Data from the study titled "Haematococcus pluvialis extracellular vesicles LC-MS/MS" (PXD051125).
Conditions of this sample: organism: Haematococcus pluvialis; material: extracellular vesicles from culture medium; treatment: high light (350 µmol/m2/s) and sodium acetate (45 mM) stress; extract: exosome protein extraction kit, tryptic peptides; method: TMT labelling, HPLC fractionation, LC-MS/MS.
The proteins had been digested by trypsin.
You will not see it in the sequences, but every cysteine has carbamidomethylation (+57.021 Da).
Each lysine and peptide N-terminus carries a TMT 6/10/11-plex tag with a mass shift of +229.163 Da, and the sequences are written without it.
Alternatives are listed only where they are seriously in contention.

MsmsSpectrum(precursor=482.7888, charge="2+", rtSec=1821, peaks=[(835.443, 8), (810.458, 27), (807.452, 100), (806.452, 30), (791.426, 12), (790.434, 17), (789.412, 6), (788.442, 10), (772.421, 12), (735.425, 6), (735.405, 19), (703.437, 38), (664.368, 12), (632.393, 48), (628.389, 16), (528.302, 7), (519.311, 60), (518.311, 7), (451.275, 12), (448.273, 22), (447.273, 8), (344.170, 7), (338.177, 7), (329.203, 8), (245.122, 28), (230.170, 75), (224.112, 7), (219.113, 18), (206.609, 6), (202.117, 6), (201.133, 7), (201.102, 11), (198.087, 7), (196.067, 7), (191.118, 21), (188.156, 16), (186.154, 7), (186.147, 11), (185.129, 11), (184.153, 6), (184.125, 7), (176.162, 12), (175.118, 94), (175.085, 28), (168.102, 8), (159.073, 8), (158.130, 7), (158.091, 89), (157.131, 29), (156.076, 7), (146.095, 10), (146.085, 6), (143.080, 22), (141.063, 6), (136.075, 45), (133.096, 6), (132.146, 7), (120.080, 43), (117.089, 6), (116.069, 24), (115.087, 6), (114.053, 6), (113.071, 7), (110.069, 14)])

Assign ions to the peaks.
ion	m/z
immonium F	120.08
y(1)-NH3	158.09
y(1)	175.12
tag ion	230.17
y(2)-NH3	245.12
b(2)	448.27
b(3)	519.31
b(4)	632.39
y(6)	664.37
b(5)	703.44

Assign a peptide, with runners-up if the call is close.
{"AFALASR": "99%"}

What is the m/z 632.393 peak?
m/z 632.393 is assigned as b(4), that is, the first 4 residues (AFAL), charge 1+.